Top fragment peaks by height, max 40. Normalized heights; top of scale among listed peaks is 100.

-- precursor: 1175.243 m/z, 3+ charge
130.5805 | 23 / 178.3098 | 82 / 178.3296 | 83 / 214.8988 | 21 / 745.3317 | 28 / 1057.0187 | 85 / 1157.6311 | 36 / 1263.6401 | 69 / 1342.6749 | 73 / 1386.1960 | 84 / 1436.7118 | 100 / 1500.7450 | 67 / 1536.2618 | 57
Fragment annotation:
y21 2+	1057.0187
y26 2+	1263.6401
y28 2+	1342.6749
y29 2+	1386.1960
y30 2+	1436.7118
y31 2+	1500.7450
y32 2+	1536.2618
Peptide: AAYFAQTSGTGTAALPAENAVSNPDSAFAVTRPGGR
Confidence: 0.60
Neutral mass: 3522.707 Da

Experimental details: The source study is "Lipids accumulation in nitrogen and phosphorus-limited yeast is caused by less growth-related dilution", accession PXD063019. The study covers Yarrowia lipolytica and Rhodotorula toruloides. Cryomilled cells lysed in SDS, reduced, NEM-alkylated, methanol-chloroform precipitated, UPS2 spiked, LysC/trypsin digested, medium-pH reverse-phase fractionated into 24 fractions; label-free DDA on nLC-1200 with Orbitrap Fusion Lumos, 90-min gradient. The peptides result from digestion with trypsin. Tandem mass spectra were obtained by HCD.